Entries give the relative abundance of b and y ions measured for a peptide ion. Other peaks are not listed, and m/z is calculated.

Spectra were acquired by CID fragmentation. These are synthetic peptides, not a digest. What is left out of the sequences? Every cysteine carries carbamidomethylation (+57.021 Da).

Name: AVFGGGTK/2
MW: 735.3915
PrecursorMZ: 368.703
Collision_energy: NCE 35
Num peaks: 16
147.113 8 y1
171.113 29 b2
210.116 1 y5++
248.160 1 y2
283.650 11 y6++
305.182 4 y3
318.181 5 b3
333.184 31 y7++
362.203 42 y4
375.203 1 b4
419.225 9 y5
432.224 6 b5
489.246 3 b6
566.293 100 y6
590.293 3 b7
665.362 2 y7

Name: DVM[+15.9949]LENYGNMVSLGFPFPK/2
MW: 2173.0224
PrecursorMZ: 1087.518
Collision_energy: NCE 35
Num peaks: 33
362.138 1 b3
391.234 2 y3
475.222 3 b4
488.287 11 y4
604.265 6 b5
635.355 17 y5
647.337 1 y12++
692.377 29 y6
728.868 4 y13++
805.461 10 y7
850.411 4 y15++
881.371 19 b7
892.493 43 y8
906.953 10 y16++
938.392 11 b8
980.471 52 y17++
991.561 17 y9
1052.435 7 b9
1122.602 8 y10
1183.476 12 b10
1236.645 11 y11
1282.544 20 b11
1293.666 27 y12
1369.576 16 b12
1456.729 8 y13
1482.660 18 b13
1539.682 14 b14
1570.772 15 y14
1686.750 10 b15
1699.815 5 y15
1783.803 5 b16
1812.899 4 y16
1930.871 100 b17

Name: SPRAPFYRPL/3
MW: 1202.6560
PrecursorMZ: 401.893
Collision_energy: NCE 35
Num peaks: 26
132.102 1 y1
171.100 1 b3++
185.092 2 b2
193.132 1 y3++
206.619 2 b4++
229.155 4 y2
255.145 28 b5++
274.663 11 y4++
328.679 26 b6++
341.193 2 b3
348.197 1 y5++
385.256 20 y3
410.211 5 b7++
412.230 17 b4
432.242 2 y7++
488.262 11 b8++
509.283 1 b5
510.293 21 y8++
536.788 1 b9++
548.319 100 y4
558.819 31 y9++
656.352 11 b6
695.388 13 y5
792.440 1 y6
819.415 1 b7
863.477 1 y7

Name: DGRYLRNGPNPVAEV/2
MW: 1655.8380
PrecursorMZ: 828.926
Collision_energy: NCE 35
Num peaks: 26
318.166 1 y3
329.157 1 b3
417.234 1 y4
438.228 1 b7++
492.220 1 b4
514.287 4 y5
515.265 2 b9++
572.286 1 b10++
583.320 2 y11++
605.304 2 b5
628.330 1 y6
670.347 3 b12++
725.383 1 y7
742.902 2 y13++
761.405 3 b6
770.387 16 b14++
771.413 100 y14++
782.404 2 y8
875.448 1 b7
896.447 1 y9
932.470 1 b8
1029.522 1 b9
1052.548 1 y10
1143.565 1 b10
1165.632 1 y11
1328.696 3 y12

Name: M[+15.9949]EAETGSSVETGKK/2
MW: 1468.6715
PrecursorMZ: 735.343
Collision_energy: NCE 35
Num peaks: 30
275.208 2 y2
277.085 19 b2
332.229 7 y3
348.122 41 b3
374.714 1 y7++
418.230 1 y8++
433.277 36 y4
477.165 24 b4
497.264 5 y10++
562.320 25 y5
578.213 12 b5
597.304 41 y12++
635.234 3 b6
661.388 14 y6
661.825 14 y13++
662.290 16 b13++
722.266 5 b7
748.420 23 y7
809.298 4 b8
835.452 24 y8
892.473 88 y9
908.367 5 b9
993.521 100 y10
1037.409 16 b10
1122.564 56 y11
1138.457 4 b11
1193.601 38 y12
1195.478 7 b12
1322.643 3 y13
1323.573 12 b13

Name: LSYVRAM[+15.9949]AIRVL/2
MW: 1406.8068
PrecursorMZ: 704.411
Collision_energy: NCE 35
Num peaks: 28
201.123 1 b2
231.170 2 y2
359.718 1 y6++
364.187 3 b3
387.271 10 y3
395.236 1 y7++
419.218 1 b7++
454.737 2 b8++
463.255 3 b4
473.287 1 y8++
500.355 8 y4
511.279 3 b9++
522.821 2 y9++
571.393 12 y5
589.329 88 b10++
604.353 6 y10++
619.356 18 b5
638.863 20 b11++
647.869 100 y11++
690.393 6 b6
718.428 5 y6
789.465 21 y7
837.429 6 b7
908.466 6 b8
945.566 1 y8
1021.550 15 b9
1044.635 1 y9
1294.730 1 y11

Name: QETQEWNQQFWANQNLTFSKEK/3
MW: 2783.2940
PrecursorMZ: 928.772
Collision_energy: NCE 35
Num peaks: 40
276.155 1 y2
359.156 3 b3
370.203 1 y6++
404.250 1 y3
426.745 1 y7++
483.766 4 y8++
487.215 1 b4
491.282 5 y4
547.796 4 y9++
604.817 10 y10++
616.257 2 b5
638.351 11 y5
640.336 20 y11++
733.375 31 y12++
739.398 15 y6
802.337 3 b6
806.910 26 y13++
852.483 6 y7
870.939 22 y14++
966.525 8 y8
991.990 69 y16++
1044.438 1 b8
1085.029 100 y17++
1094.584 6 y9
1149.551 56 y18++
1208.627 11 y10
1213.580 16 y19++
1255.080 5 b20++
1264.104 66 y20++
1279.664 12 y11
1319.565 7 b10
1319.601 7 b21++
1328.625 4 y21++
1465.743 7 y12
1505.644 1 b11
1576.682 1 b12
1612.812 2 y13
1690.724 1 b13
1740.870 1 y14
1818.783 1 b14